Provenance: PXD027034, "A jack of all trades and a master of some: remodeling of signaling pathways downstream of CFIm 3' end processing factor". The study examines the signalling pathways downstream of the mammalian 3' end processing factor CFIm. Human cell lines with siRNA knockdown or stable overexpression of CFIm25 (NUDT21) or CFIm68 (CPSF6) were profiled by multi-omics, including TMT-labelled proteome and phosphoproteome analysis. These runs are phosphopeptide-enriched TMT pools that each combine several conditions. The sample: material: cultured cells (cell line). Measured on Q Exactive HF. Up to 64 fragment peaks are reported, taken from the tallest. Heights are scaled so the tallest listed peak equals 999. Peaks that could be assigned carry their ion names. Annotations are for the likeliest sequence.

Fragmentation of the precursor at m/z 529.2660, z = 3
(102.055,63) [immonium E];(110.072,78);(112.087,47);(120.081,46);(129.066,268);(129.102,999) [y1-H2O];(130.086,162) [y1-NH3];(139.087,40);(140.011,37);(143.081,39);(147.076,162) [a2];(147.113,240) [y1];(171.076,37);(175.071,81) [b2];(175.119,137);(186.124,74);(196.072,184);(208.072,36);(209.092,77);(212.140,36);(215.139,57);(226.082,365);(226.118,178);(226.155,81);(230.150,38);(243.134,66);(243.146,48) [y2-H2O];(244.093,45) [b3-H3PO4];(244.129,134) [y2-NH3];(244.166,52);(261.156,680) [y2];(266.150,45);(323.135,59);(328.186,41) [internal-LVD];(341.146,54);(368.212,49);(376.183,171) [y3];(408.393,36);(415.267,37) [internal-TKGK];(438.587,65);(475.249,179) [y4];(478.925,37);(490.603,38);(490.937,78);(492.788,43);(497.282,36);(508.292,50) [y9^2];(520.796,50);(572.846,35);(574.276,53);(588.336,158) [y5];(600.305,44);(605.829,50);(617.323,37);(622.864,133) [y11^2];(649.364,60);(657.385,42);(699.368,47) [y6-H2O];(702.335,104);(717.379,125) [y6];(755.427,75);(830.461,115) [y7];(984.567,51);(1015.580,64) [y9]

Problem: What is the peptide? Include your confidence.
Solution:
* SSS[+79.9663]TKGKLELVDNK, probability 0.85
* SSST[+79.9663]KGKLELVDNK, probability 0.05
These differ only in where the modification sits.

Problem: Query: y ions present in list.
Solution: y1, y2, y3, y4, y5, y6, y7, y9 and y11.

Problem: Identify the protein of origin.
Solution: Serine/threonine-protein kinase PRP4 homolog (PRP4K, Q13523), residues 164 to 177.